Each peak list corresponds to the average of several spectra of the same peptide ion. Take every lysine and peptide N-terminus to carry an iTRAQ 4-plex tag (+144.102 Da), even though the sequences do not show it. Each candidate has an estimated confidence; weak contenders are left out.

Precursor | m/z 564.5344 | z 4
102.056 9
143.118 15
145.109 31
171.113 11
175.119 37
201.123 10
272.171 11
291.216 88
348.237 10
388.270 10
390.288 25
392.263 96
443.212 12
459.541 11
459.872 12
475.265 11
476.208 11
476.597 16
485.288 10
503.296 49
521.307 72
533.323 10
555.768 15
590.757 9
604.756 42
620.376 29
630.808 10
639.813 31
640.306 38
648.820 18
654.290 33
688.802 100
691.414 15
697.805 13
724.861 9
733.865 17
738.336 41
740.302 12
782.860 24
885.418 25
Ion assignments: 291.216 y1, 392.263 y2, 521.307 y3, 620.376 y4, 691.414 y5, 476.208 b3, 604.756 b9^2, 654.290 b10^2, 697.805 b11^2, 782.860 b13^2, 503.296 y3-H2O, 885.418 b7-H3PO4, 443.212 b7-H3PO4^2, 555.768 b9-H3PO4^2, 648.820 b11-H3PO4^2, 688.802 b11-H2O^2, 738.336 b12-H2O^2, 733.865 b13-H3PO4^2, 143.118 internal VA-CO, 171.113 internal VA, 102.056 immonium E, 145.109 cleaved tag
Assignment: SEDRPSS[Phospho]PQVSVAAVETK (prob. 75%) or SEDRPS[Phospho]SPQVSVAAVETK (prob. 20%)
Organism: Mus musculus

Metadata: The sample analysed here came from Mus musculus. Fragmentation by HCD.